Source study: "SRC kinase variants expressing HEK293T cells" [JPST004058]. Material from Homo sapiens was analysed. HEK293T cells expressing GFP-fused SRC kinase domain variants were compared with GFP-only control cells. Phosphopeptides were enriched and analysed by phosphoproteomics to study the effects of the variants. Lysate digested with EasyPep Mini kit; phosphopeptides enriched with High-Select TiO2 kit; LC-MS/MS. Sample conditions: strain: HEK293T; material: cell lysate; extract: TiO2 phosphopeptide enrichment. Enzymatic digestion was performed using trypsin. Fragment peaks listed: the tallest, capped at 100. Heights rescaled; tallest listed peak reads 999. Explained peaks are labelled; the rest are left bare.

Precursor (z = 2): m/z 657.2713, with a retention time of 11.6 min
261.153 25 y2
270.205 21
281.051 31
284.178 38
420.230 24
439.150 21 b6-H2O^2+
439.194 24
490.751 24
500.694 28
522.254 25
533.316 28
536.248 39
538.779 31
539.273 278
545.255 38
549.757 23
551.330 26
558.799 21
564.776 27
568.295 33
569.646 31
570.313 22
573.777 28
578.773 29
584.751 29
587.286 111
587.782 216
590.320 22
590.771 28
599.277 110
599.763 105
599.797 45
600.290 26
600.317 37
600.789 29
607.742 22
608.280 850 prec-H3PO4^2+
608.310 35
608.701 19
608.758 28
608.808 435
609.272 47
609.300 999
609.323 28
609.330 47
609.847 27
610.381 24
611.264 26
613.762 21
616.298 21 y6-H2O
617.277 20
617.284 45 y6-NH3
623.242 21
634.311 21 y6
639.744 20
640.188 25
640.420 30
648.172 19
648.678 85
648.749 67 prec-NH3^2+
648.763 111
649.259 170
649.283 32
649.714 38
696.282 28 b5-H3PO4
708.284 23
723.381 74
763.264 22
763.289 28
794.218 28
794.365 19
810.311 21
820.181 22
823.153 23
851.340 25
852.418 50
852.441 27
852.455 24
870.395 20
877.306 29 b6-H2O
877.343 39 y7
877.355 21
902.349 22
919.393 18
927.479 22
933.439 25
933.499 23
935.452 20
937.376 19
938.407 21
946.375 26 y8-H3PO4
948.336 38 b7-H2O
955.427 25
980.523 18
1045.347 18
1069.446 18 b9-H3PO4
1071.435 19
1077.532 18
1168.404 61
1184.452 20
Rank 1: RLS[Phospho]Y[Phospho]NTASNK
ID confidence: 0.99
Mods: phosphorylation on S3 and phosphorylation on Y4 | Elemental formula: C48H82N16O23P2 | Theoretical neutral mass: 1312.5214 Da | Error: +5.1 ppm | Explained intensity: 21% | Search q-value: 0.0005 | Neutral mass: 1312.528 Da